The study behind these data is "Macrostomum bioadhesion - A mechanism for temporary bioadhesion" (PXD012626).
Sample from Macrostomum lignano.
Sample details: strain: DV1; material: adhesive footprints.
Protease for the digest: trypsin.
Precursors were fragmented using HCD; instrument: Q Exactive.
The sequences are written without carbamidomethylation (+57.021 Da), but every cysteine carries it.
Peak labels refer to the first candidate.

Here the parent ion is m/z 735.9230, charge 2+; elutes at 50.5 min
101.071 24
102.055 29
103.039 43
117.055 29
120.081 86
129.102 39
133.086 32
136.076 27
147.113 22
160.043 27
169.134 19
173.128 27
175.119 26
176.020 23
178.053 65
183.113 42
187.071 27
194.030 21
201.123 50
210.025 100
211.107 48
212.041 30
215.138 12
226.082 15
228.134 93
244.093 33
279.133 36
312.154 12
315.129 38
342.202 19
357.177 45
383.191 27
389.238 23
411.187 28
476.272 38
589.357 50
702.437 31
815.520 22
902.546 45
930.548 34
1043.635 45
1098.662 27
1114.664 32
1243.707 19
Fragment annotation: 147.113 y_1, 389.238 y_3, 476.272 y_4, 589.357 y_5, 702.437 y_6, 815.520 y_7, 930.548 y_8, 1043.635 y_9, 1114.664 y_10, 1243.707 y_11, 228.134 b_2, 357.177 b_3, 129.102 y_1-H2O, 211.107 b_2-NH3, 411.187 b_4-NH3, 315.129 int NEA, 342.202 int LDL, 102.055 imm. E
Putative peptide: LNEALDLILSLEK [0.99]
PTMs: none
Chemical formula: C66H115N15O22
Precursor error: -1.8 ppm
Matched intensity: 42%
Bonds covered: 10 of 12
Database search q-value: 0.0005
Observed mass: 1469.831 Da